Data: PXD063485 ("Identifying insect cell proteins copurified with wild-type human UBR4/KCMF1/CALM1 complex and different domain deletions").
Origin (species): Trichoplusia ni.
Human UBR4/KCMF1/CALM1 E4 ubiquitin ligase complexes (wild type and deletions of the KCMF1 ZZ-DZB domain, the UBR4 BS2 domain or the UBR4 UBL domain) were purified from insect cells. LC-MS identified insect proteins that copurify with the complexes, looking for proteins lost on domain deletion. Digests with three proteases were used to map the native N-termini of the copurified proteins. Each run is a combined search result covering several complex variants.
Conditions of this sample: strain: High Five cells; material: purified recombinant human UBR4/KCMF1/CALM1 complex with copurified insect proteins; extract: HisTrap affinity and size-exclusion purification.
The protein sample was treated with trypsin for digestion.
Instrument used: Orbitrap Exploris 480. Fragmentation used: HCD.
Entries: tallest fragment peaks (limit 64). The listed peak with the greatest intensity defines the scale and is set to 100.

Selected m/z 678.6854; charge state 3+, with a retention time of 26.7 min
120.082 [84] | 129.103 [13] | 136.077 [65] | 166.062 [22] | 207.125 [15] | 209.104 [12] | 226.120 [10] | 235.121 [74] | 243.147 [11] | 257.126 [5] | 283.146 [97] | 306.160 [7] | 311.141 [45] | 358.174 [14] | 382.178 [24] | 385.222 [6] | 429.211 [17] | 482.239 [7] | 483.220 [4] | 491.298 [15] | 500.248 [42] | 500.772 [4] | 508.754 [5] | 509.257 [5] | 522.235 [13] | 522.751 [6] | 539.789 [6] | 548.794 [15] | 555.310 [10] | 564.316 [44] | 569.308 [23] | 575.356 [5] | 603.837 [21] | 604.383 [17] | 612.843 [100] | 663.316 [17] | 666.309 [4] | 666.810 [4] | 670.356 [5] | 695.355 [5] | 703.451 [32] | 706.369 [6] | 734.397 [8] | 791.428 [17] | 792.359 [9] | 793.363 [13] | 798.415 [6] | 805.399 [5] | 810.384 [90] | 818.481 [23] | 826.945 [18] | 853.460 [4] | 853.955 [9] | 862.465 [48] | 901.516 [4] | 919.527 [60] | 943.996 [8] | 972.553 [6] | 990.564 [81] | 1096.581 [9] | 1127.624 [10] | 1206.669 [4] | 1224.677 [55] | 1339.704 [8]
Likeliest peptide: FYAANKDPHATDVITSRK [99%]
Modifications: none | Elemental formula: C90H140N26O28 | Theoretical neutral mass: 2033.0330 Da | Error: +0.7 ppm | Backbone bonds with an ion: 14 of 17 | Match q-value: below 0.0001 | Species: Trichoplusia ni | Order taken from the database: T15-K18
Ions assigned: 491.298 y4 | 604.383 y5 | 703.451 y6 | 818.481 y7 | 919.527 y8 | 990.564 y9 | 1127.624 y10 | 564.316 y10^2+ | 1224.677 y11 | 612.843 y11^2+ | 1339.704 y12 | 670.356 y12^2+ | 734.397 y13^2+ | 791.428 y14^2+ | 826.945 y15^2+ | 862.465 y16^2+ | 943.996 y17^2+ | 311.141 b2 | 382.178 b3 | 695.355 b6 | 810.384 b7 | 522.751 b9^2+ | 666.309 b12^2+ | 129.103 y1-H2O | 901.516 y8-H2O | 972.553 y9-H2O | 555.310 y10-H2O^2+ | 1206.669 y11-H2O | 603.837 y11-H2O^2+ | 853.460 y16-H2O^2+ | 853.955 y16-NH3^2+ | 793.363 b7-NH3 | 283.146 a2 | 207.125 int(PH-CO) | 209.104 int(HA) | 235.121 int(PH) | 243.147 int(NK) | 257.126 int(AAN) | 306.160 int(PHA) | 358.174 int(NKD) | 385.222 int(AANK) | 429.211 int(ANKD) | 522.235 int(PHATD) | 120.082 imm. F | 136.077 imm. Y | 666.810 b12^2+ isotope